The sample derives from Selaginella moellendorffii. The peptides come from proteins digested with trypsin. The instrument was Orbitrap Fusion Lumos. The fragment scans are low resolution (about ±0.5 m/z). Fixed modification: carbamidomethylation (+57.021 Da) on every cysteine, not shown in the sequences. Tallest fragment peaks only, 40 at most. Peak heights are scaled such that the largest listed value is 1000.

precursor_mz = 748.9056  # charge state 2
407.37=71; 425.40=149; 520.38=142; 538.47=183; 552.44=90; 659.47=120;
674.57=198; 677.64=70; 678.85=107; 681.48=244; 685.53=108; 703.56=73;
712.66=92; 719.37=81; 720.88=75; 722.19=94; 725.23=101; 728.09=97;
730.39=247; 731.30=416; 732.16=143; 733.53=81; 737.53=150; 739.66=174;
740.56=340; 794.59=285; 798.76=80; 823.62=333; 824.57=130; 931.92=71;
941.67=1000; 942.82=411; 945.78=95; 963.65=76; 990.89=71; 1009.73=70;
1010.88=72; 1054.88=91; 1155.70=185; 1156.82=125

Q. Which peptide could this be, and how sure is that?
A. {"EVITIFIEDYVR": "99%"}

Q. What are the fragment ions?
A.
mz,ion
425.40,b4-H2O
538.47,b5-H2O
552.44,y4
681.48,y5
685.53,b6-H2O
703.56,b6
794.59,y6
798.76,b7-H2O
941.67,y7
942.82,y7 13C
945.78,b8
1155.70,y9
1156.82,y9 13C